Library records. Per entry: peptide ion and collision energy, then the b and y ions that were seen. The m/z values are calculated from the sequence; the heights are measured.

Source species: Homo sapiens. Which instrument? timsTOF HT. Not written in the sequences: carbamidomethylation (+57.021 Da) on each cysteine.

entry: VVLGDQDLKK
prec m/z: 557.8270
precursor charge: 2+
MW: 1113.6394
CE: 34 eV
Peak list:
916.5098	100 <y8>
803.4258	70 <y7>
388.2918	40 <y3>
631.3774	35 <y5>
484.2766	23 <b5>
746.4043	23 <y6>
1015.5782	23 <y9>
727.3621	23 <b7>
612.3351	21 <b6>
275.2078	15 <y2>
503.3188	12 <y4>

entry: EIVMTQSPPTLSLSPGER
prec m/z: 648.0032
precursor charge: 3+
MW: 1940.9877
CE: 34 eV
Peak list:
745.3839	100 <y7>
243.1339	45 <b2>
373.1956	32 <y7++>
658.3519	31 <y6>
342.2024	26 <b3>
304.1616	25 <y2>
361.1830	24 <y3>
545.2678	24 <y5>
858.4680	19 <y8>
959.5156	18 <y9>
1084.5343	17 <b10>
983.4866	16 <b9>
458.2358	14 <y4>
1284.6504	12 <b12>
1056.5684	11 <y10>

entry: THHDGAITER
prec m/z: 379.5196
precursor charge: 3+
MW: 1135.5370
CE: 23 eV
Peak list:
405.2092	100 <y3>
619.2583	54 <b6>
518.2520	48 <y9++>
274.6142	47 <b5++>
518.2933	38 <y4>
239.1139	35 <b2>
646.3519	33 <y6>
548.2212	27 <b5>
491.1997	26 <b4>
589.3304	23 <y5>
417.1987	21 <b8++>
449.7225	20 <y8++>
304.1616	19 <y2>
259.6503	19 <y4++>
898.4377	18 <y8>
376.1728	14 <b3>
761.3788	11 <y7>
732.3423	10 <b7>

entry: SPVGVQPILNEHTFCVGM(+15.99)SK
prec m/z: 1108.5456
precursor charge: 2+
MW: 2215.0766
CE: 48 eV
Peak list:
891.5298	100 <b9>
341.1819	69 <b4>
438.2017	64 <y4>
697.3008	62 <y6>
1438.6454	62 <y12>
440.2504	60 <b5>
568.3090	57 <b6>
1325.5613	57 <y11>
778.4457	50 <b8>
1372.7219	50 <b13>
1271.6743	32 <b12>

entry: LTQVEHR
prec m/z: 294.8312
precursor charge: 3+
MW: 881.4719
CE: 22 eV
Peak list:
441.2205	100 <y3>
540.2889	61 <y4>
312.1779	60 <y2>
334.6774	60 <y5++>
668.3475	56 <y5>

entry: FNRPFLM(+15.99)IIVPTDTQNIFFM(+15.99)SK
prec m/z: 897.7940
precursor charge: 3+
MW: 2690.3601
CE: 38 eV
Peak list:
772.3767	100 <y13++>
675.3171	90 <y5>
518.2759	88 <b8++>
623.7922	81 <y10++>
722.8425	79 <y12++>
461.7338	75 <b7++>
902.4440	72 <y7>
574.8179	71 <b9++>
1148.6285	71 <b9>
1273.1345	71 <b21++>
624.3521	69 <b10++>
788.4011	62 <y6>
952.4904	59 <b16++>
1247.6969	57 <b10>
885.4608	49 <y15++>
672.8785	47 <b11++>
662.3409	46 <b5>
1246.5773	44 <y10>
1035.5444	43 <b8>
1009.0324	42 <b17++>
674.3161	38 <y11++>
1131.5503	36 <y9>
1543.7461	29 <y13>
1444.6777	27 <y12>

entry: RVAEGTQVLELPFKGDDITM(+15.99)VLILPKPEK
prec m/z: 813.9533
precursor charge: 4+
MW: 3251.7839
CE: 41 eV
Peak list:
373.2082	100 <y3>
711.4399	91 <y6>
598.3559	84 <y5>
937.6081	74 <y8>
1029.0712	71 <y18++>
1083.5793	53 <b10>
1109.0647	44 <b20++>
513.2780	44 <b5>
824.5240	43 <y7>
985.0231	41 <b18++>
421.2299	41 <b8++>
614.3256	41 <b6>
742.3842	35 <b7>
371.6957	32 <b7++>
477.7720	31 <b9++>
542.2933	30 <b10++>
1206.6765	29 <y21++>
841.4526	26 <b8>
592.3596	26 <y10++>
907.0106	24 <y16++>
699.4255	20 <y12++>
299.6816	19 <y5++>
501.3031	19 <y4>
813.4541	18 <b15++>
928.4811	18 <b17++>
1440.7988	16 <b26++>
1085.6133	16 <y19++>
1158.5989	16 <b21++>
954.5367	15 <b9>
1196.6633	15 <b11>
276.1554	15 <y2>
1035.5470	14 <b19++>
356.2236	14 <y6++>
1399.2747	13 <y25++>
469.3077	13 <y8++>
412.7657	13 <y7++>
1036.6765	12 <y9>
842.9631	12 <y15++>
518.8419	12 <y9++>
1215.1409	12 <b22++>
870.9676	11 <b16++>
598.8353	11 <b11++>
647.3617	11 <b12++>
1271.6829	10 <b23++>
1183.7119	10 <y10>
1397.8436	10 <y12>
980.5448	9 <y17++>
327.2139	9 <b3>
1150.1345	9 <y20++>
1328.2250	9 <b24++>
1627.8976	9 <y14>
456.2565	9 <b4>
814.4524	8 <y14++>
642.8834	7 <y11++>
1256.2108	7 <y22++>
720.8959	7 <b13++>
1440.7845	7 <b13>
1512.8706	6 <y13>
1284.7595	6 <y11>

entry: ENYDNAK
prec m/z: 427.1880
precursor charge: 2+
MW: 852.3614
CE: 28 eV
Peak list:
610.2831	100 <y5>
447.2198	85 <y4>
218.1499	31 <y2>
332.1928	23 <y3>
724.3260	14 <y6>

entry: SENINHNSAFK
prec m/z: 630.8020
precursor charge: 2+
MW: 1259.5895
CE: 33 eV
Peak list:
896.3857	100 <b8>
817.3951	97 <y7>
331.1248	83 <b3>
294.1812	72 <y2>
703.3522	72 <y6>
566.2933	63 <y5>
930.4792	63 <y8>
1114.4912	60 <b10>
1044.5221	57 <y9>
558.2518	47 <b5>
217.0819	43 <b2>
695.3107	41 <b6>
809.3536	36 <b7>
365.2183	31 <y3>
444.2089	31 <b4>
452.2504	28 <y4>
967.4228	27 <b9>

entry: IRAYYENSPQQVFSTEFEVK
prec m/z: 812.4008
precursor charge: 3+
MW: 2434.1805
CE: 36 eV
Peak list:
986.4829	100 <y8>
725.3597	75 <b12++>
719.8643	65 <y12++>
997.4738	61 <b8>
798.8939	50 <b13++>
675.8255	47 <b11++>
607.3086	46 <y10++>
796.3988	43 <b6>
504.2929	39 <b4>
1095.5105	36 <b18++>
341.2296	36 <b3>
499.2405	35 <b8++>
270.1924	32 <b2>
910.4418	30 <b7>
611.7962	29 <b10++>
547.7669	28 <b9++>
1222.5851	25 <b10>
839.4146	24 <y7>
1030.9893	24 <b17++>
1213.6100	22 <y10>
667.3562	21 <b5>
522.2922	21 <y4>
493.7451	20 <y8++>
966.4547	20 <y16++>
1350.6437	20 <b11>
455.7245	19 <b7++>
752.3825	19 <y6>
1341.6685	17 <y11>
651.3348	17 <y5>
1596.7805	12 <b13>
1085.5514	11 <y9>

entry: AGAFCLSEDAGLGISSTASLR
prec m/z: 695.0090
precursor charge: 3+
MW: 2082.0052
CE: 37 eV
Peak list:
721.3839	100 <y7>
634.3519	62 <y6>
891.4894	39 <y9>
547.3198	31 <y5>
834.4680	27 <y8>
507.2020	23 <b5>
620.2861	20 <b6>
707.3181	17 <b7>
1061.5950	14 <y11>
951.3876	13 <b9>
1079.4463	11 <b11>
446.2722	10 <y4>
1132.6321	10 <y12>
347.1714	9 <b4>
836.3607	9 <b8>
375.2350	8 <y3>
502.7904	8 <y10++>
566.8196	7 <y12++>
1004.5735	7 <y10>
1022.4247	6 <b10>
446.2484	6 <y9++>
1249.5518	6 <b13>
1463.7336	4 <y15>
1247.6591	3 <y13>

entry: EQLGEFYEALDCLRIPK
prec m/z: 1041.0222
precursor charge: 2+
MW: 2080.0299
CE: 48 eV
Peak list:
513.3508	100 <y4>
786.4655	86 <y6>
901.4924	83 <y7>
704.3250	63 <b6>
357.2496	54 <y3>
626.4348	41 <y5>
258.1085	39 <b2>
867.3883	33 <b7>
1014.5765	33 <y8>
1214.6561	33 <y10>
1524.7880	32 <y12>
244.1656	31 <y2>
996.4309	31 <b8>
1085.6135	31 <y9>
1180.5521	28 <b10>
557.2566	27 <b5>
1295.5790	24 <b11>
428.2140	23 <b4>
371.1925	19 <b3>
1653.8306	19 <y13>
1067.4680	16 <b9>
1377.7195	13 <y11>

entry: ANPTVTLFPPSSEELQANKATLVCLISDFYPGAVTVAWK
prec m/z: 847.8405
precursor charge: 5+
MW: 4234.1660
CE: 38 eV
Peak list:
928.5251	100 <y9>
831.4723	63 <y8>
464.7662	52 <y9++>
604.3453	47 <y5>
404.2292	33 <y3>
333.1921	32 <y2>
584.3038	32 <b6>
703.4138	25 <y6>
774.4509	23 <y7>
1155.6024	22 <b22++>
1440.7158	16 <y13>
1170.1271	15 <y21++>
503.2976	14 <y4>
546.2979	10 <y10++>